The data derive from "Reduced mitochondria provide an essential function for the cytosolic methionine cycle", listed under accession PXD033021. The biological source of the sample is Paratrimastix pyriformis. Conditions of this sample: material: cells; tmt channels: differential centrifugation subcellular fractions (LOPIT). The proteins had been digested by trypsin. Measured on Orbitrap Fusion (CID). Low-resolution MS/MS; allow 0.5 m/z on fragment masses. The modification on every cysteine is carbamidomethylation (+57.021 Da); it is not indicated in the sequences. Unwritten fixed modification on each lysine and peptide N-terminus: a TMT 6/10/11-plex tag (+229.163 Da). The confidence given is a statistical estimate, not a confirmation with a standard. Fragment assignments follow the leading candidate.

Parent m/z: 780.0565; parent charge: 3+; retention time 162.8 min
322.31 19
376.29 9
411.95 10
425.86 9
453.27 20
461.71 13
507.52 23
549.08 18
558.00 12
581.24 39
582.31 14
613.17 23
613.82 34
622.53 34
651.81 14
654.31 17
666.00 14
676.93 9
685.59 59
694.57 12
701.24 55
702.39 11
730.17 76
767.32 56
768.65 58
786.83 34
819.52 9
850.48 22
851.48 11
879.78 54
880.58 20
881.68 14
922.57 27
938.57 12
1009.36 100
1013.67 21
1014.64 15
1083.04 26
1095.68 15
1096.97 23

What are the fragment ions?
- 322.31: y2
- 453.27: y3
- 581.24: y4
- 767.32: y5
- 1095.68: y9
- 613.17: y10 2+
- 654.31: b3
- 850.48: b5
- 1013.67: b6
- 558.00: b7 2+
- 622.53: b8 2+
- 666.00: b9 2+
- 694.57: b10 2+
- 730.17: b11 2+
- 786.83: b12 2+
- 879.78: b13 2+
- 1009.36: b15 2+
- 685.59: b10-H2O 2+
- 582.31: y4 isotope
- 851.48: b5 isotope
- 1014.64: b6 isotope

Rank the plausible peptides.
YFNPVYTESGALWQMFR (prob. 0.99)

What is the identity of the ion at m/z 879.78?
Ion: b13 2+. m/z: 879.78. Corresponds to the first 13 residues (YFNPVYTESGALW), charge 2+.

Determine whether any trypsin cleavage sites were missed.
No missed cleavages.